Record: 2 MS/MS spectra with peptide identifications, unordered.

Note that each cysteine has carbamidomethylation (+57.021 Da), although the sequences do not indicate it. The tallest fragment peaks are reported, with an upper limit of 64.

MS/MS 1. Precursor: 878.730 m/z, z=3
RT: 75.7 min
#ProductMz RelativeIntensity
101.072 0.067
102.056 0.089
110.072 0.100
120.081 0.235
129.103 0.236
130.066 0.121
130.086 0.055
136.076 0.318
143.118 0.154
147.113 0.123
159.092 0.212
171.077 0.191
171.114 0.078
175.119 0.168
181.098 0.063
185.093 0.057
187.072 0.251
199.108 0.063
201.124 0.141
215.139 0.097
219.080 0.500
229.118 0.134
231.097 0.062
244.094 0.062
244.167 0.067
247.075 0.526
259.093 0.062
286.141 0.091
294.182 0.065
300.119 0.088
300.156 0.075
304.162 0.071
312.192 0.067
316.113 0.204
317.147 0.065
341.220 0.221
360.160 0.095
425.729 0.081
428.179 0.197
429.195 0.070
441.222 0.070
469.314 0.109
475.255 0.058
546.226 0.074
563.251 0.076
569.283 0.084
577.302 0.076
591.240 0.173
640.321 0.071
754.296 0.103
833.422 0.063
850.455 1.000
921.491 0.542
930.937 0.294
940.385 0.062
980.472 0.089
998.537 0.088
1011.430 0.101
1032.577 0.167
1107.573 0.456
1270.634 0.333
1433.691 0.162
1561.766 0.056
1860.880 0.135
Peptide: DMIGEEVPSDQYYWAPLAQHER (high, 90%)
Modified residues: none
Bonds covered: 16 of 21
Protein: Catenin delta-1 (CTNND1, O60716)
Residues whose order the peaks leave open: D1-M2, G4-E5, P8-D10, P16-L17
Ions assigned:
y7+: 850.455
y8+: 921.491
b2+: 247.075
a2+: 219.080
y9+: 1107.573
y10+: 1270.634
imm. Y: 136.076
y15++: 930.937
internal GE: 187.072
imm. W: 159.092
internal GEE: 316.113
internal PSDQ: 428.179
internal PSDQY: 591.240
y1+: 175.119
y11+: 1433.691
internal IG-CO: 143.118
internal EV-CO: 201.124
y15+: 1860.880
internal EV: 229.118
imm. H: 110.072
b3+: 360.160
y16++: 980.472
imm. E: 102.056
internal PSD: 300.119
y4+: 569.283
y7++: 425.729
internal IG: 171.114
internal IGE: 300.156
b5+: 546.226
y5+: 640.321
y2+: 304.162
y3+: 441.222
imm. Q: 101.072
y7-NH3+: 833.422
internal DQ: 244.094
internal EE: 259.093
internal EE-CO: 231.097
internal PS: 185.093
y12+: 1561.766

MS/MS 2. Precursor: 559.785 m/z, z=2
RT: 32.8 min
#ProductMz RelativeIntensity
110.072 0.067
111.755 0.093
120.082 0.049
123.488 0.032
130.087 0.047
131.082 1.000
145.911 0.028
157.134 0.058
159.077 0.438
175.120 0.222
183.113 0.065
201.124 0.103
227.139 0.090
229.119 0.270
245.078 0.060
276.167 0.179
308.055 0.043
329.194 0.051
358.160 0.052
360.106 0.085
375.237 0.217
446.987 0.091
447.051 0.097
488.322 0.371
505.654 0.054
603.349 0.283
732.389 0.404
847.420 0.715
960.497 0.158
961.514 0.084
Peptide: SAIDEDIVTR (high, 90%)
Modified residues: none
Bonds covered: 8 of 9
Protein: Torsin-1B (TOR1B, O14657)
Residues whose order the peaks leave open: S1-A2
Ions assigned:
a2+: 131.082
y7+: 847.420
b2+: 159.077
y6+: 732.389
y4+: 488.322
y5+: 603.349
internal ID: 229.119
y1+: 175.120
y3+: 375.237
y2+: 276.167
y8+: 960.497
internal VT: 201.124
internal DED: 360.106
internal VT-H2O: 183.113
internal DE: 245.078
internal IDE: 358.160

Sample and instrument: organism=Homo sapiens. Spectra were acquired by HCD fragmentation.